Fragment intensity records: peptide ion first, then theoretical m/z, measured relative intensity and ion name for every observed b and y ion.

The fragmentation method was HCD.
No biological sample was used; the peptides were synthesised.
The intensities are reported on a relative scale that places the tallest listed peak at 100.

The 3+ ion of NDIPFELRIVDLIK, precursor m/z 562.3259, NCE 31
147.113 [14] y1+
230.077 [38] b2+
260.197 [5] y2+
343.161 [15] b3+
373.281 [8] y3+
485.326 [3] y8++
488.308 [2] y4+
623.382 [7] y10++
671.908 [100] y11++
728.450 [11] y12++
785.964 [5] y13++
969.646 [1] y8+
1245.757 [2] y10+
1342.809 [1] y11+

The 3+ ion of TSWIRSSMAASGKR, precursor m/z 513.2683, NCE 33
175.119 [13] y1+
189.087 [17] b2+
224.137 [7] y4++
259.656 [7] y5++
295.174 [6] y6++
360.235 [8] y3+
360.695 [2] y7++
409.711 [1] b7++
447.267 [27] y4+
518.305 [27] y5+
525.777 [10] y10++
582.319 [36] y11++
589.342 [22] y6+
644.352 [1] b5+
675.359 [100] y12++
718.875 [44] y13++
720.382 [3] y7+
807.414 [1] y8+
818.416 [8] b7+
894.446 [3] y9+
949.456 [7] b8+
1020.493 [4] b9+
1091.530 [1] b10+

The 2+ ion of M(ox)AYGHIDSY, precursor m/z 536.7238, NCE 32
182.081 [100] y1+
219.080 [38] b2+
269.113 [60] y2+
288.615 [3] b5++
345.157 [1] b6++
382.143 [17] b3+
384.140 [6] y3+
402.671 [10] b7++
427.688 [1] y7++
439.165 [16] b4+
446.187 [4] b8++
497.224 [4] y4+
576.224 [25] b5+
634.283 [15] y5+
689.308 [6] b6+
691.305 [24] y6+
804.334 [15] b7+
854.368 [29] y7+
891.367 [7] b8+
925.405 [12] y8+

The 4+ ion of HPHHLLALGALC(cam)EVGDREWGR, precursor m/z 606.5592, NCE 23
235.119 [11] b2+
255.122 [7] b4++
311.664 [34] b5++
352.185 [2] y5++
368.206 [46] b6++
403.725 [68] b7++
460.267 [34] b8++
487.744 [3] y8++
488.777 [13] b9++
509.237 [11] b4+
524.296 [17] b10++
539.932 [8] y14+++
552.265 [5] y9++
563.611 [8] y15+++
580.838 [6] b11++
601.305 [16] y16+++
622.321 [7] b5+
632.280 [21] y10++
684.686 [5] y18+++
688.822 [17] y11++
724.341 [18] y12++
730.373 [16] y19+++
731.365 [8] b19+++
735.405 [2] b6+
752.852 [100] y13++
762.724 [20] y20+++
774.909 [2] b14++
806.442 [6] b7+
809.394 [40] y14++
844.912 [52] y15++
901.454 [27] y16++
1026.526 [2] y18++

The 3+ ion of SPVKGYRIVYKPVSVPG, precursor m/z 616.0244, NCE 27
173.092 [100] y2+
185.092 [4] b2+
272.160 [2] y3+
284.160 [6] b3+
412.255 [2] b4+
582.332 [2] b10++
646.380 [5] b11++
717.909 [5] y13++
744.440 [6] b13++
781.956 [2] y14++
787.956 [5] b14++
831.490 [1] y15++
837.490 [47] b15++
1000.594 [2] b9+
1163.657 [2] b10+
1291.752 [1] b11+

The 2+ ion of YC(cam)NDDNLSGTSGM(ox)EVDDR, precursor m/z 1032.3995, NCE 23
290.146 [29] y2+
324.101 [29] b2+
405.173 [43] y3+
553.171 [14] b4+
668.198 [14] b5+
837.341 [29] y7+
870.852 [14] y16++
895.325 [43] b7+
924.373 [57] y8+
1025.420 [14] y9+
1082.442 [71] y10+
1169.474 [100] y11+
1282.558 [14] y12+

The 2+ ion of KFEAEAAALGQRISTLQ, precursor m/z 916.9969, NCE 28
147.076 [19] y1+
260.160 [12] y2+
276.171 [19] b2+
405.213 [19] b3+
448.240 [12] y4+
476.250 [19] b4+
605.293 [31] b5+
636.838 [6] b12++
676.330 [31] b6+
693.380 [12] b13++
717.425 [12] y6+
736.896 [12] b14++
747.367 [38] b7+
787.420 [31] b15++
818.404 [38] b8+
843.962 [100] b16++
845.484 [12] y7+
852.949 [6] y16++
902.505 [94] y8+
931.488 [44] b9+
1015.589 [50] y9+
1086.627 [56] y10+
1157.664 [44] y11+
1228.701 [38] y12+
1357.743 [12] y13+
1428.781 [12] y14+

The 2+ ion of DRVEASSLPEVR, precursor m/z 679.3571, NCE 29
175.119 [21] y1+
272.135 [7] b2+
274.187 [63] y2+
500.283 [6] y4+
571.283 [2] b5+
621.844 [100] y11++
700.399 [4] y6+
745.348 [6] b7+
787.431 [9] y7+
987.511 [12] y9+
1084.527 [53] b10+
1086.579 [13] y10+
1183.595 [8] b11+

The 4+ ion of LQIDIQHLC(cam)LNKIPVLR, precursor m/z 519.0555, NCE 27
175.119 [5] y1+
242.150 [44] b2+
242.666 [17] y4++
299.208 [4] y5++
355.234 [5] b3+
387.271 [1] y3+
470.261 [1] b4+
484.324 [100] y4+
530.633 [9] b13+++
535.320 [5] y13+++
556.834 [2] y9++
573.663 [15] y14+++
583.345 [1] b5+
597.408 [5] y5+
611.357 [81] y15+++
613.376 [6] y10++
654.044 [5] y16+++
681.906 [9] y11++
738.903 [7] b12++
745.935 [4] y12++
795.445 [2] b13++
802.477 [2] y13++
859.990 [5] y14++

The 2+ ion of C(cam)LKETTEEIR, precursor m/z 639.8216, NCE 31
175.119 [16] y1+
274.122 [25] b2+
288.203 [36] y2+
402.217 [4] b3+
417.246 [15] y3+
496.224 [1] b8++
503.264 [52] y8++
531.260 [15] b4+
546.288 [7] y4+
559.806 [8] y9++
632.307 [2] b5+
647.336 [19] y5+
748.384 [60] y6+
877.426 [100] y7+
991.440 [6] b8+
1005.521 [80] y8+
1118.605 [2] y9+

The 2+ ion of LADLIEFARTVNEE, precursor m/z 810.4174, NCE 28
148.060 [10] y1+
185.128 [14] b2+
277.103 [8] y2+
300.155 [95] b3+
391.146 [19] y3+
413.239 [62] b4+
526.324 [17] b5+
591.262 [2] y5+
655.366 [8] b6+
672.370 [3] b12++
736.891 [3] b13++
747.363 [24] y6+
802.435 [9] b7+
818.400 [34] y7+
965.469 [47] y8+
1029.573 [10] b9+
1094.511 [100] y9+
1130.620 [6] b10+
1207.595 [42] y10+
1229.689 [25] b11+
1320.679 [4] y11+
1343.732 [11] b12+
1435.706 [9] y12+

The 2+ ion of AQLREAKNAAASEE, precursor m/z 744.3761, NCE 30
200.103 [59] b2+
277.103 [36] y2+
364.135 [56] y3+
456.257 [35] b8++
491.775 [24] b9++
527.294 [84] b10++
562.812 [86] b11++
606.328 [57] b12++
669.368 [44] b6+
670.849 [100] b13++
797.463 [67] b7+
911.506 [31] b8+
982.543 [49] b9+
1053.580 [67] b10+
1124.617 [47] b11+

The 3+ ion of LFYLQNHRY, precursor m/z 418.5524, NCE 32
182.081 [3] y1+
238.124 [3] y3++
261.160 [13] b2+
295.146 [3] y4++
338.182 [22] y2+
359.175 [16] y5++
415.717 [70] y6++
424.223 [5] b3+
475.241 [30] y3+
497.249 [48] y7++
570.783 [14] y8++
589.284 [71] y4+
717.343 [100] y5+
830.427 [65] y6+
993.490 [9] y7+